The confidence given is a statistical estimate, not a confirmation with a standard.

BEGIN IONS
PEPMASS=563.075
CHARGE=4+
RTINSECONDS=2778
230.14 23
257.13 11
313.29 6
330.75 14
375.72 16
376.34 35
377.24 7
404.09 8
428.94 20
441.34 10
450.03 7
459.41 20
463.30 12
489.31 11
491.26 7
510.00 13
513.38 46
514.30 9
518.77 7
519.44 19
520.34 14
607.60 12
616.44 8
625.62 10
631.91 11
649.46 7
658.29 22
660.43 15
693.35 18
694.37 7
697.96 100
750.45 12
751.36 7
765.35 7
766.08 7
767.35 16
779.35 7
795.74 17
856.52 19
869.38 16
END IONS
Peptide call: [TMT6plex]-QMGFGGQTK[TMT6plex]PVFHK[TMT6plex] 0.99
Modifications: a TMT 6/10/11-plex tag on the N-terminus, a TMT 6/10/11-plex tag on K9 and a TMT 6/10/11-plex tag on K14
Formula: C95[13C]12H168N23[15N]3O24S
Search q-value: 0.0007
Taxon: Pelagomonas calceolata
Neutral mass: 2248.271 Da
Matched peaks:
| m/z | ion |
|---|---|
| 330.75 | y3++ |
| 376.34 | y1 |
| 377.24 | y1 13C |
| 428.94 | y5++ |
| 459.41 | b7-H2O++ |
| 489.31 | b2 |
| 510.00 | b8-H2O++ |
| 513.38 | y2 |
| 514.30 | y2 13C |
| 518.77 | b8++ |
| 607.60 | y6++ |
| 658.29 | y7++ |
| 660.43 | y3 |
| 693.35 | b4 |
| 694.37 | b4 13C |
| 750.45 | b5 or y9++ |
| 795.74 | b11++ |
| 856.52 | y5 |
| 869.38 | b12++ |

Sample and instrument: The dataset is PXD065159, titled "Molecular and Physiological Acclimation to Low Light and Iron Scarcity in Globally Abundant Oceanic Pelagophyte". Source organism: Pelagomonas calceolata. Experimental condition: strain: CCMP1756; material: cells; medium: Aquil synthetic seawater; mixed conditions: iron replete, deplete and resupply at high and low light, day and night, plus pooled reference; fraction: 3. The sample was digested using trypsin. These are CID spectra acquired on LTQ Orbitrap Velos. Low-resolution MS/MS; allow 0.5 m/z on fragment masses.